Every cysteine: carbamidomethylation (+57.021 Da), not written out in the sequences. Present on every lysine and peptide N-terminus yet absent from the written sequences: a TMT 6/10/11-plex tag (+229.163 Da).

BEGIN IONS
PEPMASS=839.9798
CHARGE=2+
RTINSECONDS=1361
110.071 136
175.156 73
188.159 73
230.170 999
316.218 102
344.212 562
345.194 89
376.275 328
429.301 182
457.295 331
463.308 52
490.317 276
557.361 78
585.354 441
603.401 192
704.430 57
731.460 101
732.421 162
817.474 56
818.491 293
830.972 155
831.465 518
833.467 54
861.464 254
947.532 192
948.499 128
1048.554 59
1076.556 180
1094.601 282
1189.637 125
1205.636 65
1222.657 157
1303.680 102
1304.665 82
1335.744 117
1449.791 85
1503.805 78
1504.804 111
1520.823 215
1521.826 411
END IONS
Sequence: NLQFESQLNK
Estimated confidence: almost certain
Mods: only the fixed ones; Calculated mass: 1677.9456 Da; Precursor error: -0.3 ppm; Matched intensity: 82%; Cleavages seen: 9 of 9; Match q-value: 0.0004; From protein: Cell division cycle and apoptosis regulator protein 1 (CCAR1, A0A8V0ZTK7); Organism: Gallus gallus; Order not fixed by the main ion series: none
Peaks accounted for:
whole tag	230.170
a1	316.218
b1	344.212
y1	376.275
a2	429.301
b2	457.295
y2	490.317
a3	557.361
b3	585.354
y3	603.401
a4	704.430
y4	731.460
b4	732.421
y5	818.491
precursor-H2O(2+)	830.972
precursor-NH3(2+)	831.465
a5	833.467
b5	861.464
y6	947.532
b6	948.499
a7	1048.554
b7	1076.556
y7	1094.601
b8	1189.637
y8-NH3	1205.636
y8	1222.657
b9	1303.680
y9	1335.744

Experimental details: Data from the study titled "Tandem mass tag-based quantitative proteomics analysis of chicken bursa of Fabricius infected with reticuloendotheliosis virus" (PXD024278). Sample from Gallus gallus. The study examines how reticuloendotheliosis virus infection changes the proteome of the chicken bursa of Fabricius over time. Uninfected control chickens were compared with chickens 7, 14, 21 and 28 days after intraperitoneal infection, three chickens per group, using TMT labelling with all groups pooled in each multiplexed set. Experimental condition: strain: specific-pathogen-free chicken; material: bursa of Fabricius; fraction: 5. The proteins had been digested by trypsin. These are HCD spectra acquired on Q Exactive Plus.